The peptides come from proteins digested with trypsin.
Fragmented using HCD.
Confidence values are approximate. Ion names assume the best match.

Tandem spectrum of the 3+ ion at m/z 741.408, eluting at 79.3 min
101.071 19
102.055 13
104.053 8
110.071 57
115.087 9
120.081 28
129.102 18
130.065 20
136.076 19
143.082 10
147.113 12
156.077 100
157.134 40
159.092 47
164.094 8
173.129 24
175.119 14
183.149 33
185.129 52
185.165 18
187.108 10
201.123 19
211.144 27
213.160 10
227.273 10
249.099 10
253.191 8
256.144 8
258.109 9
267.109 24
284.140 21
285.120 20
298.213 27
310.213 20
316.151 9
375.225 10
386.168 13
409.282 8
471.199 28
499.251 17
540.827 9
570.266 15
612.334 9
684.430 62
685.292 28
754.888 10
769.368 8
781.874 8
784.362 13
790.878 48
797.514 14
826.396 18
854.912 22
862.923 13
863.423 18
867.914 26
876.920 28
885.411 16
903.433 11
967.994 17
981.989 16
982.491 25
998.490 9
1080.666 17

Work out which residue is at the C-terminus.
Lysine (K)

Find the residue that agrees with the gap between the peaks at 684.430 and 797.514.
Measured gap 113.084 versus residue mass 113.084: a match to leucine or isoleucine (L/I).

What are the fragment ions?
101.07 (Imm-Q), 102.06 (Imm-E), 115.09 (a2), 129.10 (y1-H2O), 143.08 (b2), 147.11 (y1), 159.09 (Imm-W), 375.23 (y3), 386.17 (b4), 499.25 (b5), 540.83 (y9++), 612.33 (b6), 684.43 (y6), 797.51 (y7)

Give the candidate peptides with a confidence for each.
AAQDIIWQESPWIPLVVEK
Reliability: highly likely

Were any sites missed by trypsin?
None.

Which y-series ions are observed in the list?
y1, y3, y6, y7 and y9.

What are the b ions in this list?
b2, b4, b5 and b6.